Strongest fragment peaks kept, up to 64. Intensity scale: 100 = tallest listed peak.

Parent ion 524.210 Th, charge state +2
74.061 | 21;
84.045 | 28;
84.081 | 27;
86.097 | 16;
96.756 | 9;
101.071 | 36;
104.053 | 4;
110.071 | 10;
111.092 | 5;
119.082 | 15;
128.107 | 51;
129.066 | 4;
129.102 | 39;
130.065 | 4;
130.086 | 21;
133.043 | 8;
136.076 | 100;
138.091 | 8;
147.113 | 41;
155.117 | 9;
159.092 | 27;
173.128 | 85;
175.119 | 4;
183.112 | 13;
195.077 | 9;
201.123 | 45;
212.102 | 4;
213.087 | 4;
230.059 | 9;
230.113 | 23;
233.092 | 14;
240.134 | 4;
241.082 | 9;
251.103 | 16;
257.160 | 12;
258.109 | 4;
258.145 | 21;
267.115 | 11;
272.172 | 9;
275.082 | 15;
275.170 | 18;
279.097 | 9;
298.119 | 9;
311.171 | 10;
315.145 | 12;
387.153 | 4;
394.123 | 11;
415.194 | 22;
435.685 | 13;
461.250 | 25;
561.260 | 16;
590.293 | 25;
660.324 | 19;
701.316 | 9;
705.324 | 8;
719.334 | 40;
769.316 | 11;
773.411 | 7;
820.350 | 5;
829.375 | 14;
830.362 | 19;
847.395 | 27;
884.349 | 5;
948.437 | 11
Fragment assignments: 147.113 [y1], 769.316 [y7], 884.349 [y8], 279.097 [b2], 394.123 [b3], 129.102 [y1-H2O], 130.086 [y1-NH3], 705.324 [y7-CH4SO], 820.350 [y8-CH4SO], 251.103 [a2], 84.081 [imm(K-NH3)], 104.053 [imm(M)], 136.076 [imm(Y)]
Candidate: YDDM[Oxidation]AASMK (70%); YDDMAASM[Oxidation]K (30%)
Protein: 14-3-3 domain-containing protein (TRIADDRAFT_63361, B3S468) | Location: 20-28
Probably mixed in: VTQEEWQK, charge 2, m/z 524.26; its peaks: 201.123 [b2], 275.170 [y2], 461.250 [y3], 590.293 [y4], 719.334 [y5], 847.395 [y6], 948.437 [y7]

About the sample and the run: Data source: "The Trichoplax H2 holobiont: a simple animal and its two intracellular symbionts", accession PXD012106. The sample was obtained from Trichoplax sp. H2. Recorded for this sample: material: whole animals. Peptides were produced with trypsin as the protease. Precursors were fragmented using HCD; instrument: Q Exactive.